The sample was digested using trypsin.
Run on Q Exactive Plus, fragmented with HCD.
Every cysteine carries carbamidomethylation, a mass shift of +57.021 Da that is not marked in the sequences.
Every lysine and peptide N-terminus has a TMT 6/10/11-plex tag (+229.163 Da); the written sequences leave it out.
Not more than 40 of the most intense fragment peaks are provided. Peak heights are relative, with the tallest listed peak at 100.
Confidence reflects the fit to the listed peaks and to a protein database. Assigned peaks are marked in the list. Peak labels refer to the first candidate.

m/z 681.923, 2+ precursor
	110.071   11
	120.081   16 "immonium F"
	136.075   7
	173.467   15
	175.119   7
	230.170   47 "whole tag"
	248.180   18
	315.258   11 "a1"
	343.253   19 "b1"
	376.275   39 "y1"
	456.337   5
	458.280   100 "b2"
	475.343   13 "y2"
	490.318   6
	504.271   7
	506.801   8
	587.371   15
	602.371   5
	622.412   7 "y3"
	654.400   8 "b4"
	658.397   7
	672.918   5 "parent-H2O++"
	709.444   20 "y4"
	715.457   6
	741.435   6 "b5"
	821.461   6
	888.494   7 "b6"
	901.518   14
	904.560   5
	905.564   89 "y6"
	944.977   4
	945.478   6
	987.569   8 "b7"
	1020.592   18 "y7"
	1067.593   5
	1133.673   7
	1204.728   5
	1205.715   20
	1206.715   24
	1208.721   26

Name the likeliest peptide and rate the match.
LDPVSFVK
Reliability: 0.99

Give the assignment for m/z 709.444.
The annotation at m/z 709.444 is y4, which stands for the last 4 residues (SFVK), charge 1+.

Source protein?
Mitochondrial outer membrane protein porin (CTHT_0063120, G0SEB1, Chaetomium thermophilum), residues 227 to 234.